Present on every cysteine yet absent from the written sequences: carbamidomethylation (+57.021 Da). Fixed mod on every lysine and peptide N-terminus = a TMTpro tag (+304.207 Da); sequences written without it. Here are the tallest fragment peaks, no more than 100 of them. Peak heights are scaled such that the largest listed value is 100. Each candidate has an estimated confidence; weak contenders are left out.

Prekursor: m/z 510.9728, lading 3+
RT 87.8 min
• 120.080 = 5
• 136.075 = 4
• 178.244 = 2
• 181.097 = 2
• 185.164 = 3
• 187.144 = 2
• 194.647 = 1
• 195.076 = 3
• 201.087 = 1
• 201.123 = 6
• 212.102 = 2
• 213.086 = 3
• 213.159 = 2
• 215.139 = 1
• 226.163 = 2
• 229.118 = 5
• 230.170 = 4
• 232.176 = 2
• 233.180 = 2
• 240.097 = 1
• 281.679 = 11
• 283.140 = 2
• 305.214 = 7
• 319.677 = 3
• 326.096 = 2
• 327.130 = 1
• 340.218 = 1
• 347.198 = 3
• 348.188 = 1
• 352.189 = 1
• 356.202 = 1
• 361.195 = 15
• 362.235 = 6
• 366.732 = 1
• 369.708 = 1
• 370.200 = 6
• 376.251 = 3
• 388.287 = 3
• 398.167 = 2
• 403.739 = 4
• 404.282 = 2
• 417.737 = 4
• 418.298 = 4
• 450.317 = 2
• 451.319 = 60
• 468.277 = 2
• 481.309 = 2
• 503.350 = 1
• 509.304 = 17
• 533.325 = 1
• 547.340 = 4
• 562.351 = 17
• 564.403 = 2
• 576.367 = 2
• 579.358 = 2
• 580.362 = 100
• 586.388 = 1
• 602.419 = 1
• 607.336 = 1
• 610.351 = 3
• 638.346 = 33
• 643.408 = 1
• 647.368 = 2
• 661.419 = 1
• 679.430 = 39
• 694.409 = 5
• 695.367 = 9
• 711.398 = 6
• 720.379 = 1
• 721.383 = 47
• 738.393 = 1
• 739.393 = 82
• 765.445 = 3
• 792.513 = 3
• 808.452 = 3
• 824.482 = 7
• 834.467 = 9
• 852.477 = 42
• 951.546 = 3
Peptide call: GFETLVEK
Match probability: 99%
Modifications: only the fixed ones
Error: +1.0 ppm
Share of listed intensity explained: 80%
Bond coverage: 7 of 7
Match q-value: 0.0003
From protein: Phosphatidylinositol-3-phosphate phosphatase MTMR1 (MTMR1, Q13613)
Protein positions: 465-472
Measured neutral mass: 1529.897 Da
Residues whose order the peaks leave open: none
Fragment annotation:
- immonium F, 120.080
- internal-LV-CO, 185.164
- internal-TL-CO, 187.144
- internal-VE-CO, 201.123
- internal-LV, 213.159
- internal-TL, 215.139
- y1++, 226.163
- internal-VE, 229.118
- y2-H2O++, 281.679
- tag ion, 305.214
- y3++, 340.218
- b1+, 362.235
- y1+, 451.319
- a2+, 481.309
- b2+, 509.304
- y2-H2O+, 562.351
- y2+, 580.362
- a3+, 610.351
- b3+, 638.346
- y3-H2O+, 661.419
- y3+, 679.430
- a4+, 711.398
- b4-H2O+, 721.383
- b4+, 739.393
- y4+, 792.513
- a5+, 824.482
- b5-H2O+, 834.467
- b5+, 852.477
- b6+, 951.546

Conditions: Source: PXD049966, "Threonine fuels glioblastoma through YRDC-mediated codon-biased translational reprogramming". Organism of origin: Homo sapiens. The sample: strain: GSC456; material: glioblastoma stem cells; health: glioblastoma; fraction: 04. Peptides were generated by digestion with trypsin. Instrument used: Orbitrap Fusion Lumos. Fragmentation used: HCD.